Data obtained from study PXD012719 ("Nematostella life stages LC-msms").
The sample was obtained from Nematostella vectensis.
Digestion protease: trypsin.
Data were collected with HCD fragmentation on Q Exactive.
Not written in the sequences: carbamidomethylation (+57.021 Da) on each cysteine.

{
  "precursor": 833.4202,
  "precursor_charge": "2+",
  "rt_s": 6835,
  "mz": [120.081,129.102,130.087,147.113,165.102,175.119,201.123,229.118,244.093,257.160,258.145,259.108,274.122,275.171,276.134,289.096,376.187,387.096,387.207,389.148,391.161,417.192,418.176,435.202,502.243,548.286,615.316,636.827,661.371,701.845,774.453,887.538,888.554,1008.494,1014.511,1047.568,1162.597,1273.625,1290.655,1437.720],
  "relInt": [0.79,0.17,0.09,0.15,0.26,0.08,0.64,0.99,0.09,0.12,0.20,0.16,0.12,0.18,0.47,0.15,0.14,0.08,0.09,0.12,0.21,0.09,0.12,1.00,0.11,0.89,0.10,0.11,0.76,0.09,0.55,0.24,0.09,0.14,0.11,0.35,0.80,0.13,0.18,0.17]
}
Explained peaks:
y3	435.202
b2	229.118
y4	548.286
y9	1162.597
imm F	120.081
y5	661.371
a2	201.123
y6	774.453
internal FQ	276.134
y8	1047.568
y7	887.538
internal FQD	391.161
y2-NH3	258.145
y10	1290.655
y2	275.171
y11	1437.720
y1-H2O	129.102
y1	147.113
internal CQ	289.096
b3	376.187
y10-NH3	1273.625
y2-H2O	257.160
internal DCL	389.148
y3-NH3	418.176
internal CL	274.122
y10-H2O(2+)	636.827
y3-H2O	417.192
internal QD	244.093
internal CLL	387.207
y1-NH3	130.087
Peptide call: VEFQDCLLLLCQK
Match confidence: 0.99
Modified residues: only the fixed ones
Molecular formula: C73H120N18O22S2
Precursor error: -0.5 ppm
Explained intensity: 89%
Backbone bonds with an ion: 11 of 12
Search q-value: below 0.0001
From protein: Heat shock protein 60 (NEMVEDRAFT_v1g178049, A7RHS7)
Protein's organism: Nematostella vectensis
Measured neutral mass: 1664.826 Da
Order taken from the database: V1-E2